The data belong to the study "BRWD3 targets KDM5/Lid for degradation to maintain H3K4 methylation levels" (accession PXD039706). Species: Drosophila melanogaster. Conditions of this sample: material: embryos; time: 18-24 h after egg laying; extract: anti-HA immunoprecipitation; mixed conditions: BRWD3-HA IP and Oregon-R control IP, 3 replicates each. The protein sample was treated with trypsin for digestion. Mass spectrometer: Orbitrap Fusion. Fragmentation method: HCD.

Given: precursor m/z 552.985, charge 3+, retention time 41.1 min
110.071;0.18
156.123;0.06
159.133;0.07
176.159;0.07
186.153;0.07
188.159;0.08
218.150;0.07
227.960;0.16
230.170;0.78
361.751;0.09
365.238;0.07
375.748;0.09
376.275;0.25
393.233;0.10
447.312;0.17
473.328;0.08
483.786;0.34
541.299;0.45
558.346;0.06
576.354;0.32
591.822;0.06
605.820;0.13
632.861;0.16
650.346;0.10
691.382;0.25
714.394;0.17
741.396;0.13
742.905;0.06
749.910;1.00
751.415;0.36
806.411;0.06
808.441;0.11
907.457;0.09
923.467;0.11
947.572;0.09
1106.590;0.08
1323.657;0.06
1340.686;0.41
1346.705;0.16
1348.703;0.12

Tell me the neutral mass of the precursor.
1655.933 Da, where the mass equals 3 times (m/z − 1.00728).

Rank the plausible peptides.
{"[TMT6plex]-YK[TMT6plex]TDDEAK[TMT6plex]": "99%"}

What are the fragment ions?
y1 (376.275), y2 (447.312), y3 (576.354), y4 (691.382), y5 (806.411), y6 (907.457), y7++ (632.861), b1 (393.233), b2++ (375.748), b4++ (483.786), b5++ (541.299), b6++ (605.820), y3-H2O (558.346), a1 (365.238), intact tag (230.170)

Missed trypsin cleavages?
The count is 1, after K2.